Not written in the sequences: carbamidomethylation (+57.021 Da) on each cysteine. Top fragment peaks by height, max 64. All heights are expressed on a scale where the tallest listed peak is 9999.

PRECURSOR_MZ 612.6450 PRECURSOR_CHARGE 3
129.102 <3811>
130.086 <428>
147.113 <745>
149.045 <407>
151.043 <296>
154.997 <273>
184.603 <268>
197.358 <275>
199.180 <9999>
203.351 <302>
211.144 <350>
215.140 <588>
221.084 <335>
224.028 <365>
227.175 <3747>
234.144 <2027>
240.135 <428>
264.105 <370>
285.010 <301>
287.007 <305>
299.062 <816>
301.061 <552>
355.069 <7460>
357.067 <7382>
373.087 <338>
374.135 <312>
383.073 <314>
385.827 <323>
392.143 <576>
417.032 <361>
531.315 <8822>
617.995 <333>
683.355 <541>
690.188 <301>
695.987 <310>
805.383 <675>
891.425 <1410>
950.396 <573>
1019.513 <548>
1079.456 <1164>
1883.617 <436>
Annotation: [(147.113, "y1 +K"), (234.144, "y2 +S"), (531.315, "y5 +PSL"), (891.425, "y8 +MND"), (1019.513, "y9 +K"), (805.383, "y14^2"), (227.175, "b2 +LL"), (129.102, "y1-H2O"), (130.086, "y1-NH3"), (199.180, "a2"), (374.135, "EDF-H2O internal"), (392.143, "EDF internal")]
First choice: LLEDFAQKMNDPSLSK
Reliability: 90%
Modified residues: none
Theoretical neutral mass: 1834.9135 Da
Mass error: -0.2 ppm
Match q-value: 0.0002
Taxon: Nitrososphaera viennensis
Measured neutral mass: 1834.913 Da

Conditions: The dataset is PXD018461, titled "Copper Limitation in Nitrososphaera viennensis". Source species: Nitrososphaera viennensis EN76. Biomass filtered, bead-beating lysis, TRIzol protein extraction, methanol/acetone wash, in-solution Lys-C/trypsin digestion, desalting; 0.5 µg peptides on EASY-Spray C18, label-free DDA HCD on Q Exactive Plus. Experimental condition: strain: EN76; material: cells; treatment: copper limitation (TETA chelator); time: 13 days; extract: TRIzol protein extract. Peptides were produced with trypsin as the protease. Run on Q Exactive Plus. The software merged each recognised isotope cluster into one peak at charge 1.